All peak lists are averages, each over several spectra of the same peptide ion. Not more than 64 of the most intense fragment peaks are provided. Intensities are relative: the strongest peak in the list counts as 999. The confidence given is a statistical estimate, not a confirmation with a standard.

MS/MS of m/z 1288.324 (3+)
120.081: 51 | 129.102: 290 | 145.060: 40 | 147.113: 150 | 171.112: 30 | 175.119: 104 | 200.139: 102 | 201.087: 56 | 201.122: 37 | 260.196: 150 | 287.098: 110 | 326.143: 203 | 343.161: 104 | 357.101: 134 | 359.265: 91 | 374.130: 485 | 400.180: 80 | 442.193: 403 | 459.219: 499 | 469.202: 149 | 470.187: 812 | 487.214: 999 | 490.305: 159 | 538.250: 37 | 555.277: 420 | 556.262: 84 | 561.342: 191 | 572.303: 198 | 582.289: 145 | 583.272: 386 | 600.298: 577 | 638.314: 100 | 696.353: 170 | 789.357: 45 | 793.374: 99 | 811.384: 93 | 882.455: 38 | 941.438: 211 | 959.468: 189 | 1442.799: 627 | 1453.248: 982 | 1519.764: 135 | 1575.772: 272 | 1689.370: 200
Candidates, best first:
* SGDNIILN(+0.98)MPNNVTFDSSSATLKPAGANTLTGVAMVLK	0.35
* SGDNIILNMPN(+0.98)NVTFDSSSATLKPAGANTLTGVAMVLK	0.30
* SGDNIILNMPNN(+0.98)VTFDSSSATLKPAGANTLTGVAMVLK	0.25
Localization is not certain.
Protein match: Probable lipoprotein YiaD (yiaD, P37665)
Fragment ions for the leading candidate: y1+ = 147.113 | y2+ = 260.196 | y3+ = 359.265 | y4+ = 490.305 | y5+ = 561.342 | y15+ = 1442.799 | b2+ = 145.060 | b4+ = 374.130 | b5+ = 487.214 | b6+ = 600.298 | y1-H2O+ = 129.102 | b4-NH3+ = 357.101 | b5-H2O+ = 469.202 | b5-NH3+ = 470.187 | b6-H2O+ = 582.289 | b6-NH3+ = 583.272 | b7-NH3+ = 696.353 | b8-NH3+ = 811.384 | b9-H2O+ = 941.438 | a5+ = 459.219 | a6+ = 572.303 | int VA = 171.112 | int VT = 201.122 | int GDN = 287.098 | int PNN = 326.143 | int DNI = 343.161 | int GDNI = 400.180 | Imm-F = 120.081

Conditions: Sample species: Escherichia coli. The spectra were recorded with HCD fragmentation.